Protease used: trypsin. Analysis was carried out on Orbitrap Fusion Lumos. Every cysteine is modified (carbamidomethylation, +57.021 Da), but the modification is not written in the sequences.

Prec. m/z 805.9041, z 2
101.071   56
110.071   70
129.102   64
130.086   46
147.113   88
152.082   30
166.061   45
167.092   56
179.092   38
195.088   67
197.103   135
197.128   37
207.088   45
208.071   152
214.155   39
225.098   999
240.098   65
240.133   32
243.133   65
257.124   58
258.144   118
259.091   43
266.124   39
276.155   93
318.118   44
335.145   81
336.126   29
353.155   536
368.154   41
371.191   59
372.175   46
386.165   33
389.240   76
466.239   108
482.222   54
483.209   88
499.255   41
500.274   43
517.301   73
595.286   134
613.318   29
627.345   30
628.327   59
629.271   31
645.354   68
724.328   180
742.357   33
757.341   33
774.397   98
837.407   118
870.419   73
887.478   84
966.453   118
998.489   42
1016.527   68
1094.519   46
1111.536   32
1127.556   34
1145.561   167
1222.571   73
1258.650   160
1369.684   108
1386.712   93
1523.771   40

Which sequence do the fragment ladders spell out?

The precursor has m/z 805.9041 and charge 2+, which gives a neutral mass of 1609.794 Da.

y-ion ladder, read starting at the C-terminus, from H2O plus a proton (19.018):
y1 147.113: +128.095 = K
y2 276.155: +129.042 = E
y3 389.240: +113.085 = L/I
y4 517.301: +128.061 = Q
y5 645.354: +128.053 = Q
y6 774.397: +129.043 = E
y7 887.478: +113.081 = L/I
y8 1016.527: +129.049 = E
y9 1145.561: +129.034 = E
y10 1258.650: +113.089 = L/I
y11 1386.712: +128.062 = Q
y12 1523.771: +137.059 = H
Remaining mass between the last y ion and MH+: 87.03 = S

b series, N-terminal end first, starting from the mass of a proton (1.007):
b2 225.098: +224.091 = a gap that may be H + S (this step gives no order)
b3 353.155: +128.057 = Q
b4 466.239: +113.084 = L/I
b5 595.286: +129.047 = E
b6 724.328: +129.042 = E
b7 837.407: +113.079 = L/I
b8 966.453: +129.046 = E
b9 1094.519: +128.066 = Q
b10 1222.571: +128.052 = Q
Difference between MH+ less water and the last b ion: 370.22 = residues left unassigned

The spectrum is assigned to SHQIEELEQQIEK, calculated mass 1609.795 Da. The steps do not tell L from I, so the letters chosen there are not shown by the ladders.

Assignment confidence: secure
Peak assignments: [(101.071, "Imm-Q"), (110.071, "Imm-H"), (129.102, "y1-H2O"), (130.086, "y1-NH3"), (147.113, "y1"), (197.103, "a2"), (207.088, "b2-H2O"), (225.098, "b2"), (243.133, "internal IE"), (257.124, "internal QQ"), (258.144, "y2-H2O"), (259.091, "internal EE"), (266.124, "internal HQ"), (276.155, "y2"), (335.145, "b3-H2O"), (336.126, "b3-NH3"), (353.155, "b3"), (368.154, "internal EQQ-H2O"), (371.191, "internal QIE"), (372.175, "internal IEE"), (386.165, "internal EQQ"), (389.240, "y3"), (466.239, "b4"), (500.274, "y4-NH3"), (517.301, "y4"), (595.286, "b5"), (627.345, "y5-H2O"), (628.327, "y5-NH3"), (645.354, "y5"), (724.328, "b6"), (774.397, "y6"), (837.407, "b7"), (887.478, "y7"), (966.453, "b8"), (1016.527, "y8"), (1094.519, "b9"), (1127.556, "y9-H2O"), (1145.561, "y9"), (1222.571, "b10"), (1258.650, "y10"), (1369.684, "y11-NH3"), (1386.712, "y11"), (1523.771, "y12")]